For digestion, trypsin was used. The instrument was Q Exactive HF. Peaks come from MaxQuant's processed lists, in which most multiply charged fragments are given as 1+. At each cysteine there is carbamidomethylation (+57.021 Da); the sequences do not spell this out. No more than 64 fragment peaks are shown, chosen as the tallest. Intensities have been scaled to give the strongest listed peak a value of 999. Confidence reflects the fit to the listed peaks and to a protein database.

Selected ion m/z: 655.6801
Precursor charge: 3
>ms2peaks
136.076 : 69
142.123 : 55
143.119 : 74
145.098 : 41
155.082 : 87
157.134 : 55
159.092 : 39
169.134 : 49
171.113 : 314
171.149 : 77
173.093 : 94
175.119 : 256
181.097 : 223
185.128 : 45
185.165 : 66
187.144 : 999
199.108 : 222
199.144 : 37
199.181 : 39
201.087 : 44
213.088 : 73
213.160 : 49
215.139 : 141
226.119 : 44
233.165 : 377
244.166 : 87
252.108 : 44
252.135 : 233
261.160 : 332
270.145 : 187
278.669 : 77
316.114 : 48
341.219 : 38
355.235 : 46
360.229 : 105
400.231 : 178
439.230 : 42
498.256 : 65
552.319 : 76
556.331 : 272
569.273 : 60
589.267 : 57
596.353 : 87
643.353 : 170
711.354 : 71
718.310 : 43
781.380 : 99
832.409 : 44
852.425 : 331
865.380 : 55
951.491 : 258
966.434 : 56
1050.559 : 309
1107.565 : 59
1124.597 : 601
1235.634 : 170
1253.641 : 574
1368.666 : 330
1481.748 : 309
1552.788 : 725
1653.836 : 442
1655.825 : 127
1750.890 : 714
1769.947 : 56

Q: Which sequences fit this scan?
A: TIPTALDEPWLGDRPQR (confident)

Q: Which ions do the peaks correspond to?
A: 143.119 is LG-CO internal; 145.098 is TA-CO internal; 155.082 is TA-H2O internal; 157.134 is AL-CO internal; 159.092 is imm. W; 171.113 is LG internal; 173.093 is TA internal; 175.119 is y1; 181.097 is PT-H2O internal; 185.128 is AL internal; 187.144 is a2; 199.108 is PT internal; 215.139 is b2; 226.119 is PQ internal; 252.135 is PTA-H2O internal; 270.145 is PTA internal; 278.669 is y4²⁺; 400.231 is y3; 498.256 is PTALD internal; 556.331 is y4; 569.273 is PWLGD internal; 711.354 is y6-NH3; 1107.565 is y9-NH3; 1124.597 is y9; 1235.634 is y10-H2O; 1253.641 is y10; 1368.666 is y11; 1481.748 is y12; 1552.788 is y13; 1653.836 is y14; 1750.890 is y15

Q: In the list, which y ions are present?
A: y1, y3, y4, y9, y10, y11, y12, y13, y14 and y15.

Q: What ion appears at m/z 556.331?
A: m/z 556.331 is labelled y4, which refers to the last 4 residues (RPQR), charge 1+.

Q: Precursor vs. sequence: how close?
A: The calculated m/z is 655.6778, so the error is +3.5 ppm.

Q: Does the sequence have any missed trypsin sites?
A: Count: 0.